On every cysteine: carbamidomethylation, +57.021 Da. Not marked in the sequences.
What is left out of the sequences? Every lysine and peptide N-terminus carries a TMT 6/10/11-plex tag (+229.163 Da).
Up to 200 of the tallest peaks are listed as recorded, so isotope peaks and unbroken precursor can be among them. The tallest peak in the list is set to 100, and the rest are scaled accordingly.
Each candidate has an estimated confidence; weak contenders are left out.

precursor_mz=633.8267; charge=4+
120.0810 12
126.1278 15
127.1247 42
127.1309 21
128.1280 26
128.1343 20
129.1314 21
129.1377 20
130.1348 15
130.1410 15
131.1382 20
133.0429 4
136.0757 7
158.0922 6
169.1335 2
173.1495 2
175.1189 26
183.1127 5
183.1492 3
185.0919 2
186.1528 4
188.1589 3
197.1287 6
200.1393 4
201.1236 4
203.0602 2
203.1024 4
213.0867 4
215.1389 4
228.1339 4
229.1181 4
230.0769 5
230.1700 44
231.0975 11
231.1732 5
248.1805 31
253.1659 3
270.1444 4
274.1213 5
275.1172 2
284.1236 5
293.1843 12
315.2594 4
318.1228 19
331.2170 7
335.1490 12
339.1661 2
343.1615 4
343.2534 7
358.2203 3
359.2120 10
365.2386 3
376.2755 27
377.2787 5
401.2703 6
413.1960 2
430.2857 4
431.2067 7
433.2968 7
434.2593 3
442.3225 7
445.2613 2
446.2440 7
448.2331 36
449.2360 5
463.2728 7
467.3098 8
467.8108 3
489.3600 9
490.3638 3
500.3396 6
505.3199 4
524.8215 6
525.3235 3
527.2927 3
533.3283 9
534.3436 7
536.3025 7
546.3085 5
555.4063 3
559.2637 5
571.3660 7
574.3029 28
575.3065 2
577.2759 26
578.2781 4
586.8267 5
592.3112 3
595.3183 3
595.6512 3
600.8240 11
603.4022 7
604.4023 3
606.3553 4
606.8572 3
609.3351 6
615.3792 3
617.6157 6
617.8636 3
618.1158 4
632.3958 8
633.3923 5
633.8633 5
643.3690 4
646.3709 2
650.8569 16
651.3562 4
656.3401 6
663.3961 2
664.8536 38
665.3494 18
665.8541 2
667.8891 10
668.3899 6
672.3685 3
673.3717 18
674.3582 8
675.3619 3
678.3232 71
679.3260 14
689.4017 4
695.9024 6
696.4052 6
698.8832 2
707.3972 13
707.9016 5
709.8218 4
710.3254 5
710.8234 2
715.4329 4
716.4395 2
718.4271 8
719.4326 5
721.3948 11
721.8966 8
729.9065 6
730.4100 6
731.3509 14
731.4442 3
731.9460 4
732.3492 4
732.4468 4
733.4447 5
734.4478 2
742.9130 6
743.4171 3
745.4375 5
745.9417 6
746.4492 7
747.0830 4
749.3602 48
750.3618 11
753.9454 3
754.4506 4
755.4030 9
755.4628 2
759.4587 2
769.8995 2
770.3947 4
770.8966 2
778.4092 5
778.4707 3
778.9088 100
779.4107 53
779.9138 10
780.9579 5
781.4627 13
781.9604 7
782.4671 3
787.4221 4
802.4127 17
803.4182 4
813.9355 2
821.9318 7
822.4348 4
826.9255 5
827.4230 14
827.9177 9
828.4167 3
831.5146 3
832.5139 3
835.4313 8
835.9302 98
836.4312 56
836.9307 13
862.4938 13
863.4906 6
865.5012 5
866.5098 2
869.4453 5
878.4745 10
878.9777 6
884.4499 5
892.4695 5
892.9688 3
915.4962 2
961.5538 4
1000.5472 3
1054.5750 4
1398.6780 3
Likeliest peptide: ESQVELREQIDNLATELCR
How sure: confident
Also possible: none close
Calculated monoisotopic mass: 2531.2853 Da
Precursor error: -3.0 ppm
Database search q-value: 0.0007
Protein: SNARE-associated protein Snapin (SNAPIN, O95295)
Residues: 49-67
Observed mass: 2531.278 Da
What each peak is: 175.1189 = y1; 335.1490 = y2; 448.2331 = y3; 577.2759 = y4; 678.3232 = y5; 749.3602 = y6; 731.3509 = y12^2; 359.2120 = b1; 446.2440 = b2; 574.3029 = b3; 673.3717 = b4; 802.4127 = b5; 915.4962 = b6; 536.3025 = b7^2; 600.8240 = b8^2; 664.8536 = b9^2; 721.3948 = b10^2; 778.9088 = b11^2; 835.9302 = b12^2; 892.4695 = b13^2; 158.0922 = y1-NH3; 318.1228 = y2-NH3; 431.2067 = y3-NH3; 559.2637 = y4-H2O; 656.3401 = b4-NH3; 1054.5750 = b7-NH3; 527.2927 = b7-H2O^2; 592.3112 = b8-NH3^2; 769.8995 = b11-H2O^2; 770.3947 = b11-NH3^2; 826.9255 = b12-H2O^2; 827.4230 = b12-NH3^2; 331.2170 = a1; 546.3085 = a3; 200.1393 = int QV-CO; 201.1236 = int VE-CO; 203.1024 = int TE-CO; 213.0867 = int TE-H2O; 228.1339 = int QV; 229.1181 = int VE; 230.0769 = int DN; 231.0975 = int TE; 274.1213 = int LC; 343.1615 = int IDN; 133.0429 = Imm-C(cam); 230.1700 = intact tag; 126.1278 = reporter; 127.1247 = reporter; 127.1309 = reporter; 128.1280 = reporter; 128.1343 = reporter; 129.1314 = reporter; 129.1377 = reporter; 130.1348 = reporter; 130.1410 = reporter; 131.1382 = reporter; 231.1732 = intact tag iso1; 449.2360 = y3 iso1; 575.3065 = b3 iso1; 578.2781 = y4 iso1; 665.3494 = b9^2 iso1; 665.8541 = b9^2 iso2; 679.3260 = y5 iso1; 721.8966 = b10^2 iso1; 750.3618 = y6 iso1; 770.8966 = b11-NH3^2 iso1; 779.4107 = b11^2 iso1; 779.9138 = b11^2 iso2; 803.4182 = b5 iso1; 827.9177 = b12-NH3^2 iso1; 828.4167 = b12-NH3^2 iso2; 836.4312 = b12^2 iso1; 836.9307 = b12^2 iso2; 892.9688 = b13^2 iso1

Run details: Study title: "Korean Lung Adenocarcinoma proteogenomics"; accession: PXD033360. The specimen is from Homo sapiens. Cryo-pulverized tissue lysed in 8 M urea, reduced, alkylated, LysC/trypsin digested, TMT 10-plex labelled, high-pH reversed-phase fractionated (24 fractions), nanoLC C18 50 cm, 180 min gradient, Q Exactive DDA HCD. The sample: material: lung tissue; clinical group: never-smoker lung adenocarcinoma without EGFR or ALK alteration; extract: tryptic peptides, high-pH reversed-phase fraction, global proteome; fraction: 22. The proteins had been digested by trypsin. Precursors were fragmented using HCD; instrument: Q Exactive.